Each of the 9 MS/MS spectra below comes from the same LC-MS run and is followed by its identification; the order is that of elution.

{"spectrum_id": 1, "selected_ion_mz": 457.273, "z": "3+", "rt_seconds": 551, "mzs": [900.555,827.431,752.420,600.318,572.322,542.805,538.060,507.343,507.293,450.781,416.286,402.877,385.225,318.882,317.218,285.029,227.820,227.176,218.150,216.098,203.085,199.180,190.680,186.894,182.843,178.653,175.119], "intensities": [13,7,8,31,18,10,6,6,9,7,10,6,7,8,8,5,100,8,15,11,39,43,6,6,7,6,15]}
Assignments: 218.150: y2; 317.218: y3; 416.286: y4; 900.555: y9; 450.781: y9++; 572.322: y11++; 227.176: b2; 199.180: a2
Candidate: LINEGADKLVVAK, probability 90%

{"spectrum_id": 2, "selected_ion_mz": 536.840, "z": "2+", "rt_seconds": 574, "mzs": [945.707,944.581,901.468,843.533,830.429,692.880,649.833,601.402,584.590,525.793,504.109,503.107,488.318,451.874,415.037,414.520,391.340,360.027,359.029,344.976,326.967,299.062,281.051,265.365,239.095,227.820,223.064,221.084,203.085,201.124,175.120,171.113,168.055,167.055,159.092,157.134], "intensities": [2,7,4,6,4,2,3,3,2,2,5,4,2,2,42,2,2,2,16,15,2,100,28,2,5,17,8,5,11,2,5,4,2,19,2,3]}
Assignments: 175.120: y1; 488.318: y4; 601.402: y5; 843.533: y7; 944.581: y8
Candidate: KTEILTVIR, probability 90%

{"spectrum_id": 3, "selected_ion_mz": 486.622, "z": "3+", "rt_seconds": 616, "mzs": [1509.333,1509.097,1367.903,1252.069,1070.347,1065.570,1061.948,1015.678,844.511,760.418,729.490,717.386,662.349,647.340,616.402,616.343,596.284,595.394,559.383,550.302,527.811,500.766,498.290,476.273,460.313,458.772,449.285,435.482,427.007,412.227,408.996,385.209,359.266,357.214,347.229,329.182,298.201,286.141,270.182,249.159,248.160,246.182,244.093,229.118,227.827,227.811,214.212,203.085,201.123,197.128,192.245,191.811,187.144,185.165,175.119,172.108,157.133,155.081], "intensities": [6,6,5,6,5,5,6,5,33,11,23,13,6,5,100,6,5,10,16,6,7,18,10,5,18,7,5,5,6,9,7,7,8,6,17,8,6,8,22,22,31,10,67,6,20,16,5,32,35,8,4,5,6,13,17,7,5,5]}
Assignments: 246.182: y2; 359.266: y3; 595.394: y5; 298.201: y5++; 500.766: b8++; 550.302: b9++; 249.159: a2
Candidate: YIKPDFVHVIVK, probability 90%

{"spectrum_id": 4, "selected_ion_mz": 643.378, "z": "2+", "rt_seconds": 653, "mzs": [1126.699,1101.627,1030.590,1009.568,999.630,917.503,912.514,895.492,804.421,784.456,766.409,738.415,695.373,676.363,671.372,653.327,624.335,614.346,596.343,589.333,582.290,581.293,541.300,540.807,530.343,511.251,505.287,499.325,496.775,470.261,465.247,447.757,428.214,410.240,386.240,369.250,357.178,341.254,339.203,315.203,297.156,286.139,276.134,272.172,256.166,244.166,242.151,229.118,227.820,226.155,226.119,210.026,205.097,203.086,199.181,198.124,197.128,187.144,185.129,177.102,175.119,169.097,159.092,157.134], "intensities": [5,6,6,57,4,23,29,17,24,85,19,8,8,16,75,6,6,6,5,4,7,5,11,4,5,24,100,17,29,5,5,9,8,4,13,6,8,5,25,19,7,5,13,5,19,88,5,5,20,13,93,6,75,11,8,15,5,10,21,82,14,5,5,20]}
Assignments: 175.119: y1; 589.333: y5; 676.363: y6; 804.421: y7; 917.503: y8; 1030.590: y9; 1101.627: y10; 185.129: b2; 256.166: b3; 369.250: b4; 157.134: a2; 341.254: a4
Candidate: LAALIQSEITAR, probability 90%
Looks chimeric with: GFAPQIGDIAAPK, 2+, precursor 642.85. Ions: 205.097: b2; 244.166: y2; 276.134: b3; 315.203: y3; 386.240: y4; 499.325: y5; 671.372: y7; 784.456: y8; 912.514: y9; 1009.568: y10

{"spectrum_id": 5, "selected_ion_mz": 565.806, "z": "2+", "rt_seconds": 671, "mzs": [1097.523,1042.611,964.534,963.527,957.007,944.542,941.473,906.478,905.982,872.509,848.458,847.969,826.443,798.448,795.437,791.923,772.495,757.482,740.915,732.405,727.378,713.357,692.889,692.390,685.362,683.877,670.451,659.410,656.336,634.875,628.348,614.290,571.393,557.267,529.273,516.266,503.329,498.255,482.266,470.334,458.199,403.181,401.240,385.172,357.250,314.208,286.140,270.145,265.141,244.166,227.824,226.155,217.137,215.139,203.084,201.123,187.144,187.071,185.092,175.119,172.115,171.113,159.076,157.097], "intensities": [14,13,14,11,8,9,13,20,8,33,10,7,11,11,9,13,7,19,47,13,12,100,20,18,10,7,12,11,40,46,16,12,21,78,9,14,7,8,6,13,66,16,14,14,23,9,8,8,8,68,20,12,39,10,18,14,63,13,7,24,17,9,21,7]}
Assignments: 659.410: y7; 772.495: y8; 944.542: y10; 187.071: b2; 201.123: y2-NH3; 314.208: y3-NH3; 159.076: a2
Candidate: DAGDLSIAGLAK, probability 90%
Looks chimeric with: GREDVVGLDSSIILPK, 3+, precursor 566.65. Ions: 244.166: y2; 357.250: y3; 458.199: b4; 470.334: y4; 557.267: b5; 656.336: b6; 670.451: y6; 713.357: b7; 757.482: y7; 826.443: b8; 872.509: y8; 941.473: b9; 1042.611: y10

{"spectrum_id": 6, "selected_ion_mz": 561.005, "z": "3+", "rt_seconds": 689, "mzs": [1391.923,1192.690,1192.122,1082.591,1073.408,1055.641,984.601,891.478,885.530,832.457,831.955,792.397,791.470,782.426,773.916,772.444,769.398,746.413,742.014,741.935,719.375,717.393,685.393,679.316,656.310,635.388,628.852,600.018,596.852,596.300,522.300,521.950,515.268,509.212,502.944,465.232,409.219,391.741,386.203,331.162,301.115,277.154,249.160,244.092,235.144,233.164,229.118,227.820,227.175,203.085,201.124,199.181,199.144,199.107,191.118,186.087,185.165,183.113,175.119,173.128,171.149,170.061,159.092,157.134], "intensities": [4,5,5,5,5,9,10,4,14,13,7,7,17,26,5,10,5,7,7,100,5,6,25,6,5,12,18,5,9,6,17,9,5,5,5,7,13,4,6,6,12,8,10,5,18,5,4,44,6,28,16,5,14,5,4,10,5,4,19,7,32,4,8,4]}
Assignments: 175.119: y1; 628.852: y10++; 685.393: y11++; 741.935: y12++; 791.470: y13++; 199.144: b2; 171.149: a2
Candidate: VVLLNERDEVLLIR, probability 90%

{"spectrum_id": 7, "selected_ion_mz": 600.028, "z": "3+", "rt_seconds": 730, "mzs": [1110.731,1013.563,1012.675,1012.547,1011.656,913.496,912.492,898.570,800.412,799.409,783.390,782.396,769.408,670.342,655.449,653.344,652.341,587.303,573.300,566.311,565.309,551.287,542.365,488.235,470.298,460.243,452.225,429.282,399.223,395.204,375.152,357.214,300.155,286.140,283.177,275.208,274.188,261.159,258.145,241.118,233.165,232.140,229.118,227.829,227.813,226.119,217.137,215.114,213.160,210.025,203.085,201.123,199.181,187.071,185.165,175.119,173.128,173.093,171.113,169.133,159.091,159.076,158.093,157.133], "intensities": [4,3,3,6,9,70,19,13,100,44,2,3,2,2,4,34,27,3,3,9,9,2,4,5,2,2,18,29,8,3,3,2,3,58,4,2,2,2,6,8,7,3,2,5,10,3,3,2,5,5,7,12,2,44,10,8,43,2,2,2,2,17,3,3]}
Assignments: 275.208: y2; 429.282: y4; 542.365: y5; 655.449: y6; 898.570: y9; 1011.656: y10; 1110.731: y11; 201.123: b2; 460.243: b5; 670.342: b7-H2O; 769.408: b8-H2O; 173.128: a2
Candidate: SLSTADLVIGSVLIPGKK, probability 99%

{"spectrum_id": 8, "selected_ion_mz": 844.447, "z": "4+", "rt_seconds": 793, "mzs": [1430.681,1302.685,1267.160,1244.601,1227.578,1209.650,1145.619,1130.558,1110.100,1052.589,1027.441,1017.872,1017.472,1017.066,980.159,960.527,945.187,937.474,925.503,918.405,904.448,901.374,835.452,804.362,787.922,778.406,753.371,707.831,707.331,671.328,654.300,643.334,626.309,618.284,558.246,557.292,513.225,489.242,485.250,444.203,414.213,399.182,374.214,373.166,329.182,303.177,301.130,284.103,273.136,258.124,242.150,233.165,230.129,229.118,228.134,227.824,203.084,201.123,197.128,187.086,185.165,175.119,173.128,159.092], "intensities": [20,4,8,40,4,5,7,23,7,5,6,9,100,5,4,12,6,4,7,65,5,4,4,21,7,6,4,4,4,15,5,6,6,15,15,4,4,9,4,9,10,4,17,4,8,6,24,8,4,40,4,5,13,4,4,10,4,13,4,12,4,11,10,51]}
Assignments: 175.119: y1; 960.527: y19++; 1017.066: y20++; 1052.589: y21++; 1110.100: y22++; 1145.619: y23++; 1209.650: y25++; 1267.160: y26++; 1302.685: y27++; 201.123: b2; 329.182: b3; 557.292: b5; 173.128: a2
Candidate: SLQLDITADGAADAIAEAAGGRVDILVHNAGITR, probability 90%
Looks chimeric with: AWWNIVNWEDAGAR, 2+, precursor 844.40. Ions: 258.124: b2; 303.177: y3; 374.214: y4; 444.203: b3; 489.242: y5; 558.246: b4; 618.284: y6; 671.328: b5; 804.362: y7; 918.405: y8; 1017.472: y9; 1130.558: y10; 1244.601: y11; 1430.681: y12

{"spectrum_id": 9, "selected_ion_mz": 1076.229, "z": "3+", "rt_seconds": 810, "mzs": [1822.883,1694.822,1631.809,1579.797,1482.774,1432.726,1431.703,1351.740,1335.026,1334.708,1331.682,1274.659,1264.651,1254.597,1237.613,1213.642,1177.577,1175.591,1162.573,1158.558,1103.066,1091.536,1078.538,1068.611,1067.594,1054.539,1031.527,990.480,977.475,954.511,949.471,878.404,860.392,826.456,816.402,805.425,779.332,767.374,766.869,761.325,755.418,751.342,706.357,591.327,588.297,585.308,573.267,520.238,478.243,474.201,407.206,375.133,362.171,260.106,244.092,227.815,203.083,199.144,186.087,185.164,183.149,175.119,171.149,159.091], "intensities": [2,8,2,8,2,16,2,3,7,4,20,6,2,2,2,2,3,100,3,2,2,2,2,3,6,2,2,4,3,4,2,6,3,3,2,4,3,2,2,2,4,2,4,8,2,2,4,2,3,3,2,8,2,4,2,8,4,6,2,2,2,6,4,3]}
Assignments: 175.119: y1; 585.308: y6; 755.418: y8; 826.456: y9; 954.511: y10; 1067.594: y11; 1351.740: y14; 1482.774: y15; 766.869: b15++; 1631.809: b16; 816.402: b16++; 1334.708: y14-NH3; 767.374: b15++ M+1
Candidate: GALDRAGISGDQVEYVIMGQVLQAGLGQGPAR, probability 90%

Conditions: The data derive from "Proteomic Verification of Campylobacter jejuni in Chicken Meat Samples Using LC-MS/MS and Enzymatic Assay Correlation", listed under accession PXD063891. Colonies lysed in urea or SDS loading buffer with heat, short SDS-PAGE stacking into one band, in-gel trypsin digestion, desalting; nanoLC C18 20-min gradient, Orbitrap Exploris 240 positive mode DDA. Experimental condition: material: bacterial colonies isolated from retail chicken meat; medium: selective agar, microaerobic, 37 °C; extract: whole-cell lysate, in-gel trypsin digest. Proteins were cut into peptides with trypsin. The data come from Orbitrap Exploris 240.